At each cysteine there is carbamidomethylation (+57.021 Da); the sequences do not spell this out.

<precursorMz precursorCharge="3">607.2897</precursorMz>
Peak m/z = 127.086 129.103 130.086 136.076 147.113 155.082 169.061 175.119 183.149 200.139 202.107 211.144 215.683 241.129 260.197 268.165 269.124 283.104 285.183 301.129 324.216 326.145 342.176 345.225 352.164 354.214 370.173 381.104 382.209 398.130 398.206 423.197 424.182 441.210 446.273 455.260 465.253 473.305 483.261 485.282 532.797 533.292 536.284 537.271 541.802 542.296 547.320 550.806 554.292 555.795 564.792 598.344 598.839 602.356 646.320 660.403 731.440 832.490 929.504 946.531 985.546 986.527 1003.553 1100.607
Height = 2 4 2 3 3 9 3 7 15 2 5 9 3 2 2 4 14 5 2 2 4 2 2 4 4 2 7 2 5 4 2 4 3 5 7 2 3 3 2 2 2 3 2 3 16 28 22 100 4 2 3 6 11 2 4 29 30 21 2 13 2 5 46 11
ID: EGNDLYHEM(+15.99)IEGGVIK, 90%
PTMs: oxidation on M9; Elemental formula: C78H122N20O28S; Monoisotopic mass: 1818.8458 Da; Precursor error: +0.8 ppm; Explained intensity: 8%; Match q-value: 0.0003; Source protein: ATP synthase subunit beta (Esi_0327_0021, D7FXG1); Position in protein: 219-234
Fragment matches:
mz,ion
129.103,y1-H2O
130.086,y1-NH3
136.076,imm. Y
147.113,y1
169.061,b2-H2O
260.197,y2
283.104,b3-H2O
398.130,b4-H2O
473.305,y5
555.795,y10-H2O^2
564.792,y10^2
602.356,y6
646.320,y11^2
Further peaks fit a co-eluting peptide: LPGNTALTTGLR [z=2] - y1 175.119, b2 211.144, b3 268.165, y3 345.225, b4 382.209, y4 446.273, y5 547.320, b6 554.292, y6 660.403, y7 731.440, y8 832.490, y9 946.531, y10 1003.553, y11 1100.607

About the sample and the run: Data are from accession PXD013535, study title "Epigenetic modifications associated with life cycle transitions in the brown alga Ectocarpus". The sample is from Ectocarpus siliculosus. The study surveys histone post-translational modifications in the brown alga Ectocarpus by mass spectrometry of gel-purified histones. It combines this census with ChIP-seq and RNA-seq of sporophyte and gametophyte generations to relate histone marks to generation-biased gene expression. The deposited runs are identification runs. Experimental condition: strain: Ec32; material: histones from isolated nuclei; extract: acid-extracted histones, SDS-PAGE gel band, protease digest. Protease used: trypsin. Instrument used: Q Exactive HF-X. Fragmentation used: HCD.